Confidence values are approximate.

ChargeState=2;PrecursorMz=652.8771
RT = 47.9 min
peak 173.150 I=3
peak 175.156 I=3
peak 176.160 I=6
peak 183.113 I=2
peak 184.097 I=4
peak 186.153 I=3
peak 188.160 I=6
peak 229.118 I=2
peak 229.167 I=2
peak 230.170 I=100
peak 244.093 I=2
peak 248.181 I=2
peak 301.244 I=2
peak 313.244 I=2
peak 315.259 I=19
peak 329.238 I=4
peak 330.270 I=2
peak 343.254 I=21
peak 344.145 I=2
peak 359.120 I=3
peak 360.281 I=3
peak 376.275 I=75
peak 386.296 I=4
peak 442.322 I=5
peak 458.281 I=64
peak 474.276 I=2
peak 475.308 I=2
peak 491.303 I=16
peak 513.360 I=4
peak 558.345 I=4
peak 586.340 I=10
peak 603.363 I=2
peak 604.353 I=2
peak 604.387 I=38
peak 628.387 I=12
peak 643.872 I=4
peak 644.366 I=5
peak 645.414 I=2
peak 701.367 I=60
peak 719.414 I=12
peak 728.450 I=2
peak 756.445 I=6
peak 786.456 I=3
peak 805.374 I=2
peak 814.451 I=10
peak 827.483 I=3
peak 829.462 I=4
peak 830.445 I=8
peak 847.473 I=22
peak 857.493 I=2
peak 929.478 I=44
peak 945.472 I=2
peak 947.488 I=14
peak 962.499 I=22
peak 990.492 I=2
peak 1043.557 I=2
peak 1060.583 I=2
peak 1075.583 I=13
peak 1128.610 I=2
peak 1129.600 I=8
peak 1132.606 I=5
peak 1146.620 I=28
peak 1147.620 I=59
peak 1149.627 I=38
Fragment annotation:
* 376.275 = y1 +K(+229.16)
* 491.303 = y2 +D
* 604.387 = y3 +L
* 719.414 = y4 +D
* 847.473 = y5 +Q
* 962.499 = y6 +D
* 343.254 = b1 +(+229.16)-L
* 458.281 = b2 +D
* 586.340 = b3 +Q
* 701.367 = b4 +D
* 814.451 = b5 +L
* 929.478 = b6 +D
* 474.276 = y2-NH3
* 829.462 = y5-H2O
* 830.445 = y5-NH3
* 945.472 = y6-NH3
* 315.259 = a1
* 558.345 = a3
* 786.456 = a5
* 643.872 = precursor-H2O++
* 644.366 = precursor-NH3++
* 229.118 = internal DL
* 244.093 = internal DQ
* 344.145 = internal DLD
* 359.120 = internal DQD
* 230.170 = intact tag
Likeliest peptide: (+229.16)-LDQDLDK(+229.16)
Confidence: 99%
Mods: a TMT 6/10/11-plex tag on the N-terminus and a TMT 6/10/11-plex tag on K7
Formula: C51[13C]8H99N11[15N]2O19
Calculated mass: 1303.7389 Da
Mass error: +0.6 ppm
Bonds covered: 6 of 6
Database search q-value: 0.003

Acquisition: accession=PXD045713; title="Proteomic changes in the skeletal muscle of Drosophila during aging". The sample under study is from Drosophila melanogaster. Experimental condition: run type: fraction series; strain: w1118; material: thorax (skeletal muscle), male; mixed conditions: age 1 week and 8 weeks; fraction: 7. The protein sample was treated with trypsin for digestion. Mass spectrometer: Orbitrap Fusion. Fragmentation method: HCD.